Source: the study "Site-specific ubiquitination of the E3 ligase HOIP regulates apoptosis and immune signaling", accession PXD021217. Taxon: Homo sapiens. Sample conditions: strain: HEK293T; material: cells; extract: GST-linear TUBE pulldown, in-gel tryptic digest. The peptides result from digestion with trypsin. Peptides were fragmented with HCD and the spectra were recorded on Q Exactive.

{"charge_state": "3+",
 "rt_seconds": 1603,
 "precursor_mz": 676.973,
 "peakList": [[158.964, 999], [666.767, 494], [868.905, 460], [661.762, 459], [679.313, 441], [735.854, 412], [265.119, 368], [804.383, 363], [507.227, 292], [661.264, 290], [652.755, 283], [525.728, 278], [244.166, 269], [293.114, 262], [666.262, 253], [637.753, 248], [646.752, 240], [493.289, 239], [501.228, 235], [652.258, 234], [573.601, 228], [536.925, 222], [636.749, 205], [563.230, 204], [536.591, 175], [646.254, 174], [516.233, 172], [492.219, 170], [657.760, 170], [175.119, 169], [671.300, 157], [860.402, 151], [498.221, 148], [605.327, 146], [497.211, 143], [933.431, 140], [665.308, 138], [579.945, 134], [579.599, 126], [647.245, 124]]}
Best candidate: YEEHLYERDEGDKW[Trp->Kynurenin]R, fairly confident
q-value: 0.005; Protein: Glutathione S-transferase class-mu 26 kDa isozyme (P08515); Location: 28-42; Taxon: Schistosoma japonicum
Ion assignments:
175.119 → y1
265.119 → a2
293.114 → b2
493.289 → y3
536.591 → y12(3+)
536.925 → y12(3+) iso1
671.300 → parent-17(3+)
679.313 → y10(2+)
735.854 → y11(2+)
804.383 → y12(2+)
868.905 → y13(2+)
933.431 → y14(2+)